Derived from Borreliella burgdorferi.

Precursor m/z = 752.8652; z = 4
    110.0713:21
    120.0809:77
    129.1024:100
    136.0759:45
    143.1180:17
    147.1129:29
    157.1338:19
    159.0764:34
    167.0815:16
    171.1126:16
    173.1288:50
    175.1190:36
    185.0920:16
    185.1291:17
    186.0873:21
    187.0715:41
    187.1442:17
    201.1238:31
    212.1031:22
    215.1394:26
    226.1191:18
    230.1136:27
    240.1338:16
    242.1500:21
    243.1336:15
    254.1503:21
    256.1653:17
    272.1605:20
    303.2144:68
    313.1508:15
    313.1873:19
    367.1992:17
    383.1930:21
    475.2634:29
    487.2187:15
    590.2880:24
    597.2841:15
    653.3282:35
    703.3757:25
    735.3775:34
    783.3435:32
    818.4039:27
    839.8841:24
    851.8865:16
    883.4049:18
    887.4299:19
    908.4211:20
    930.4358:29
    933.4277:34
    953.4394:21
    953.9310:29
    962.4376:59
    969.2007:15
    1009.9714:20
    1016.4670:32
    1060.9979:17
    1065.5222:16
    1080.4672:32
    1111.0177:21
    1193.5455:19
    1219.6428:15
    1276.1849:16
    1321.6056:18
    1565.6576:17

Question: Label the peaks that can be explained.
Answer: 175.1190: y1; 303.2144: y2; 475.2634: y4; 590.2880: y5; 703.3757: y6; 818.4039: y7; 933.4277: y8; 1080.4672: y9; 1193.5455: y10; 597.2841: y10²⁺; 1321.6056: y11; 783.3435: y13²⁺; 839.8841: y14²⁺; 883.4049: y15²⁺; 962.4376: y17²⁺; 187.0715: b2; 487.2187: b5; 1016.4670: y9-CH4SO; 930.4358: y17-CH4SO²⁺; 953.4394: y17-H2O²⁺; 953.9310: y17-NH3²⁺; 1009.9714: y18-H2O²⁺; 1060.9979: y19-NH3²⁺; 1111.0177: y20-H2O²⁺; 653.3282: b7-H2O; 159.0764: a2; 143.1180: internal AV-CO; 157.1338: internal AL-CO; 171.1126: internal AV; 173.1288: internal VT-CO; 185.1291: internal AL; 187.1442: internal TL-CO; 201.1238: internal VT; 212.1031: internal TQ-H2O; 215.1394: internal TL; 230.1136: internal TQ; 242.1500: internal QI; 254.1503: internal AVT-H2O; 256.1653: internal ALA; 272.1605: internal AVT; 313.1873: internal QAL

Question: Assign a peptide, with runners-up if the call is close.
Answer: GETQALAVTTLGTSIDEQIM[Oxidation]DDIDGDKR (confidence 99%)

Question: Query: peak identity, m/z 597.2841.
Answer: m/z 597.2841: y10²⁺, the last 10 residues (IMDDIDGDKR), charge 2+.